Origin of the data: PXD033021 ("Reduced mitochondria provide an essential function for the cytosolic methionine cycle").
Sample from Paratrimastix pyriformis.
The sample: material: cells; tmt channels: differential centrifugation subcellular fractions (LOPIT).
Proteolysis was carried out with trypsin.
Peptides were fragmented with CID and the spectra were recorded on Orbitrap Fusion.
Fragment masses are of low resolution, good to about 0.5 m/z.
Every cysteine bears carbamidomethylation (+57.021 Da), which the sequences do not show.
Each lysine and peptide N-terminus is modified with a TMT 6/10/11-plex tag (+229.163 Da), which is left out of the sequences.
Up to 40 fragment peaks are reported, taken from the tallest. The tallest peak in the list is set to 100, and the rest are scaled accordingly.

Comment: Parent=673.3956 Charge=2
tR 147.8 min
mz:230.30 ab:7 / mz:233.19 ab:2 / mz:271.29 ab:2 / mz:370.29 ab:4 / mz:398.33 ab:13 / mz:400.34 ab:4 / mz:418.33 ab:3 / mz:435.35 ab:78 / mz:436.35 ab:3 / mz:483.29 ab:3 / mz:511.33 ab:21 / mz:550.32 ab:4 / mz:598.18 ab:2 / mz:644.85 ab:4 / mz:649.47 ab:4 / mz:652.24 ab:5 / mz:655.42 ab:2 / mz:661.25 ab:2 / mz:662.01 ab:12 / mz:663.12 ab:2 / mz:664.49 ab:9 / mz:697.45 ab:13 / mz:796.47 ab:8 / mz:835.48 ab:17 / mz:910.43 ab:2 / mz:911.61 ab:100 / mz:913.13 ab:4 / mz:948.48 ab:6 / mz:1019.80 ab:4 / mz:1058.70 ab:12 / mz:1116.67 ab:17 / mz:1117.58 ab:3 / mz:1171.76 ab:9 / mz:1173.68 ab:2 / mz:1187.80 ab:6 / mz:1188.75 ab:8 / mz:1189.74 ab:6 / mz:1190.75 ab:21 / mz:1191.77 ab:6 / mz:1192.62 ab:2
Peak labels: 435.35: y3+, 550.32: y4+, 649.47: y5+, 835.48: y6+, 948.48: y7+, 398.33: b2+, 511.33: b3+, 697.45: b4+, 796.47: b5+, 911.61: b6+, 1058.70: b7+, 1171.76: b8+, 271.29: y2-NH3+, 370.29: a2+, 483.29: a3+, 664.49: parent-H2O++, 436.35: y3+ iso1
What it could be:
#1 PALWVDFLR, very high
Calculated monoisotopic mass: 1344.7757 Da
Precursor error: +0.7 ppm
Matched intensity: 71%
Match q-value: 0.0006
Precursor neutral mass: 1344.777 Da
Order taken from the database: P1-A2